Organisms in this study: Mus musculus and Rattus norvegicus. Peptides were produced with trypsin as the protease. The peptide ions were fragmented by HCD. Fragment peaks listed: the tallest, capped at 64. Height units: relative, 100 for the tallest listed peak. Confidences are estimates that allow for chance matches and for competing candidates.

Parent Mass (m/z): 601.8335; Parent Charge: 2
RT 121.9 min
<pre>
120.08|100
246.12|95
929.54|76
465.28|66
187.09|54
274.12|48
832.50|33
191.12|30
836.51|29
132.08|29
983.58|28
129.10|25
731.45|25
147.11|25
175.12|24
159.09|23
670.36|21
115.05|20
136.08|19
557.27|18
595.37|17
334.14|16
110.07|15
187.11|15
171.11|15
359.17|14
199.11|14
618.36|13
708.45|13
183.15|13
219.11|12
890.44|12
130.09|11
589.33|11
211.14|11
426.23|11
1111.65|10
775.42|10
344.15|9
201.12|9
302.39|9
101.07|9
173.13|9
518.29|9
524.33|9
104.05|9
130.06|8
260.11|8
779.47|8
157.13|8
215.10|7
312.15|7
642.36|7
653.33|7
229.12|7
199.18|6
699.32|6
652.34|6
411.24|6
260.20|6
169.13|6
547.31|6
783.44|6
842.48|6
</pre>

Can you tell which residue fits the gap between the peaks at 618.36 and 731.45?
Observed 113.09, residue mass 113.08, matched to leucine or isoleucine (L/I).

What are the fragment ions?
| m/z | ion |
|---|---|
| 147.11 | y1 +K |
| 260.20 | y2 +I |
| 618.36 | y5 +NML |
| 731.45 | y6 +L |
| 832.50 | y7 +T |
| 929.54 | y8 +P |
| 465.28 | y8(2+) |
| 274.12 | b2 +SW |
| 129.10 | y1-H2O |
| 130.09 | y1-NH3 |
| 246.12 | a2 |
| 359.17 | int. LNM |
| 426.23 | int. PTLN |
| 557.27 | int. PTLNM |
| 670.36 | int. PTLNML |
| 104.05 | immonium M |
| 159.09 | immonium W |

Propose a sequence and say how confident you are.
SWPTLNMLIK
ID confidence: very strong

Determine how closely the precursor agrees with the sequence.
With a calculated m/z of 601.8337, the error comes to -0.4 ppm.

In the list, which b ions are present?
b2.

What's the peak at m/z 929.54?
m/z 929.54 is due to y8, that is, the last 8 residues (PTLNMLIK), charge 1+.

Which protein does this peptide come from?
Sodium channel protein type 10 subunit alpha (Scn10a, Q6QIY3, Mus musculus), residues 768 to 777 (not unique: other genes encoding it, 16).